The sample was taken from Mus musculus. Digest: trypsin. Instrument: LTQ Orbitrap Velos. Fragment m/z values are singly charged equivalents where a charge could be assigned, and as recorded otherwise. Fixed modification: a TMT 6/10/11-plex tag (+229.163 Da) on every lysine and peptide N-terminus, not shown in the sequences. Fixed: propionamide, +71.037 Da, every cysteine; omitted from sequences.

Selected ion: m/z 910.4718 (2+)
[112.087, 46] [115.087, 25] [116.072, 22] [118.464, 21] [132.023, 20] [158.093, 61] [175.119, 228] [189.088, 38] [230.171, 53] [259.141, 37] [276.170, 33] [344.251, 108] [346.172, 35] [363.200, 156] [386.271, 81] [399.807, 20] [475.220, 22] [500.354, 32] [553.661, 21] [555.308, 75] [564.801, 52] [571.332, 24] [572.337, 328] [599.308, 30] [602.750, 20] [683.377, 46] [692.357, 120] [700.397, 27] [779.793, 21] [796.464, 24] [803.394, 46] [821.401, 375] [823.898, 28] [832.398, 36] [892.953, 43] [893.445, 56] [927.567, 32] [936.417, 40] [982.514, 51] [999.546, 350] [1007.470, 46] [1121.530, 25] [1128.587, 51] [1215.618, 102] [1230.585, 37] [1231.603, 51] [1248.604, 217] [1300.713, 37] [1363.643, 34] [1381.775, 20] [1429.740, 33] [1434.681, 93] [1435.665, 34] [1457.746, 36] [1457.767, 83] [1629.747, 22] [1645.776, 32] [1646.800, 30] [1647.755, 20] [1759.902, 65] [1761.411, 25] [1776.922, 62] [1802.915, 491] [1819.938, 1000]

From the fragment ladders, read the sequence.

The precursor at m/z 910.4718, charge 2+, has a neutral mass of 1818.929 Da.

Reading the y ions from the C-terminus, with water plus a proton (19.018) as the start:
y1 175.119: +156.101 = R
y2 276.170: +101.051 = T
y3 363.200: +87.030 = S
y(n) 692.357: +329.157 = a stretch of undetermined residues
y(n) 821.401: +129.044 = E
y(n) 936.417: +115.016 = D
y(n) 1007.470: +71.053 = A
y(n) 1248.604: +241.134 = a gap (could be L/I + Q, in either order)
y(n) 1363.643: +115.039 = D
y(n) 1434.681: +71.038 = A
From the last y ion up to MH+: 385.26 = R with the terminal +229.16

b series, reading in from the N-terminus, initial value a proton (1.007):
b1 386.271: +385.264 = R with the terminal +229.16
b(n) 572.337: +186.066 = a gap (could be W, or A + D, or E + G, in either order)
b(n) 700.397: +128.060 = Q
b(n) 999.546: +299.149 = a gap (could be L/I + W, in either order)
b(n) 1128.587: +129.041 = E
b(n) 1215.618: +87.031 = S
b(n) 1457.746: +242.128 = a gap (could be E + L/I, in either order)
Going from the last b ion to the whole peptide (MH+ minus water): 344.18 = a stretch of undetermined residues

b 700.397 plus y 1007.470 differs from the neutral mass plus two protons by 113.08 = L/I

What the steps support is RADQLADES<242.128>STR; they leave the rest open. Each L may be isoleucine.

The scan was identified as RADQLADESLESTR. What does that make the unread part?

LE accounts for the 242.128 gap (calc. 242.127).
Its calculated mass is 1818.927 Da, and the precursor gives 1818.929.

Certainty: 99%
Identified fragments:
imm R-NH3	112.087
y1-NH3	158.093
y1	175.119
internal-ST	189.088
cleaved tag	230.171
y2-NH3	259.141
y2	276.170
y3-NH3	346.172
y3	363.200
b1	386.271
y4-NH3	475.220
b3-NH3	555.308
b8(2+)	564.801
b3	572.337
b9-H2O(2+)	599.308
b4-NH3	683.377
y6	692.357
b4	700.397
b5-NH3	796.464
y7-H2O	803.394
y7	821.401
y8	936.417
b7-NH3	982.514
b7	999.546
y9	1007.470
b8	1128.587
b9	1215.618
y11-H2O	1230.585
y11	1248.604
y12	1363.643
y13	1434.681
b11	1457.746
precursor	1819.938